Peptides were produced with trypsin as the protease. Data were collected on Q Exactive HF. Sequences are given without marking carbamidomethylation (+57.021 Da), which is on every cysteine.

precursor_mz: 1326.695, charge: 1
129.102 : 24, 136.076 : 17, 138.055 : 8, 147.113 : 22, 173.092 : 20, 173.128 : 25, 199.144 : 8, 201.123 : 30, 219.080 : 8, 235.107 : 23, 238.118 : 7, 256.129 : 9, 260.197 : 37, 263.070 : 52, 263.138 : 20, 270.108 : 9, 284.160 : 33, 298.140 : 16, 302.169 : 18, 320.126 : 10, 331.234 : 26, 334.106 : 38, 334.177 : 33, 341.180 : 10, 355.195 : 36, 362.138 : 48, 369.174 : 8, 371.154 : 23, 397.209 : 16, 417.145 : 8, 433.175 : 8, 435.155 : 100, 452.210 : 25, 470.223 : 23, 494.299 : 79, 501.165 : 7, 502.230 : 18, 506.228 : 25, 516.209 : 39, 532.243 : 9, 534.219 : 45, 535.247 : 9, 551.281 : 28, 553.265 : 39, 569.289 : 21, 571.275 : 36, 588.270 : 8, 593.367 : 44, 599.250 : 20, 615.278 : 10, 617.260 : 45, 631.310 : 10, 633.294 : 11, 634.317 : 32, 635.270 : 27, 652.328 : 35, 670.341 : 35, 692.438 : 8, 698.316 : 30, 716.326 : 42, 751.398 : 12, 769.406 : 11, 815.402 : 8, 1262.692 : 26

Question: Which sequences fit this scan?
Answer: TVTAM(ox)DVVYALK
Estimated confidence: 0.99
Other contenders: nothing close

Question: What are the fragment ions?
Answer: y1 (147.113); y2 (260.197); y3 (331.234); y4 (494.299); y5 (593.367); y6 (692.438); b2 (201.123); b3 (302.169); b6 (635.270); y1-H2O (129.102); b6-CH4SO (571.275); b6-H2O (617.260); b7-CH4SO (670.341); b7-H2O (716.326); b8-CH4SO (769.406); b8-H2O (815.402); a2 (173.128); precursor-CH4SO (1262.692); TAM(ox) internal (320.126); AM(ox)D internal (334.106); VYA internal (334.177); M(ox)DV internal (362.138); AM(ox)DV internal (433.175); TAM(ox)D internal (435.155); imm(Y) (136.076)

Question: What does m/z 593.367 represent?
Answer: Ion: y5. m/z: 593.367. Corresponds to the last 5 residues (VYALK), charge 1+.